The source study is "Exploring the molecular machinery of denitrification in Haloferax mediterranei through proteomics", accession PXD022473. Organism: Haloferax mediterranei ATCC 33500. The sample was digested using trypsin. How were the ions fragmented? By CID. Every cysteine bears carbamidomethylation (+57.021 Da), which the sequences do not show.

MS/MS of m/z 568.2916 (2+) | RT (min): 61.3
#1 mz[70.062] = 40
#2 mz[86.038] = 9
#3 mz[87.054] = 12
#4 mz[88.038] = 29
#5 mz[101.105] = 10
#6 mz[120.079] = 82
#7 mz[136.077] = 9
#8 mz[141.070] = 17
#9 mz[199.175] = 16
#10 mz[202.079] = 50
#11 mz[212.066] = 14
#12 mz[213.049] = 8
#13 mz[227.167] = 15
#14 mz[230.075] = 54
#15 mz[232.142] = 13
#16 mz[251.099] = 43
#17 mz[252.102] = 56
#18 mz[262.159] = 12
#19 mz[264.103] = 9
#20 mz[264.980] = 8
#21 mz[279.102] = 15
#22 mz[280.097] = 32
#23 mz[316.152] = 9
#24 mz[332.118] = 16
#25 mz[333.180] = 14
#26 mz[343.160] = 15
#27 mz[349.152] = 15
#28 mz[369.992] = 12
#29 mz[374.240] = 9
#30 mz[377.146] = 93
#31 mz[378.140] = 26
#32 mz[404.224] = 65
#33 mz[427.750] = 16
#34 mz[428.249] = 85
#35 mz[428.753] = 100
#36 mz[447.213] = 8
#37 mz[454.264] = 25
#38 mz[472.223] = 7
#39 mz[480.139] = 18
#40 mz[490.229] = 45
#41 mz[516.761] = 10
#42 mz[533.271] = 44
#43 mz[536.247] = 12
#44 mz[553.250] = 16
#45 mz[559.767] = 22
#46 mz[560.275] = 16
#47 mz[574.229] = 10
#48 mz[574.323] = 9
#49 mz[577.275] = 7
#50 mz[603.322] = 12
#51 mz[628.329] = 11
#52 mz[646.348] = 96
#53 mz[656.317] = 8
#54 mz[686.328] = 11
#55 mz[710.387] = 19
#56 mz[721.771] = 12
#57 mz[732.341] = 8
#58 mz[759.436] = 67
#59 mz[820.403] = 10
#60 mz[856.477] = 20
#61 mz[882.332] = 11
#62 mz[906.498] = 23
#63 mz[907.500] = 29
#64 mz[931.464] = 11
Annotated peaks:
232.142,y(2) +GR
404.224,y(4) +AT
533.271,y(5) +E
646.348,y(6) +L
759.436,y(7) +L
906.498,y(8) +F
230.075,b(2) +ND
377.146,b(3) +F
490.229,b(4) +L
603.322,b(5) +L
628.329,y(6)-H2O
212.066,b(2)-H2O
213.049,b(2)-NH3
472.223,b(4)-H2O
87.054,a(1)
202.079,a(2)
349.152,a(3)
559.767,prec-NH3^2
120.079,immonium F
Shortlist: {"NDFLLEATGR": 0.99}
Formula: C49H78N14O17
Theoretical neutral mass: 1134.5669 Da
Error: +1.5 ppm
Share of listed intensity explained: 45%
Bond coverage: 6 of 9
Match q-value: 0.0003
Protein: DUF5611 domain-containing protein (HFX_0368, I3R1J4)
Protein positions: 97-106
Order taken from the database: N1-D2, A7-T8, G9-R10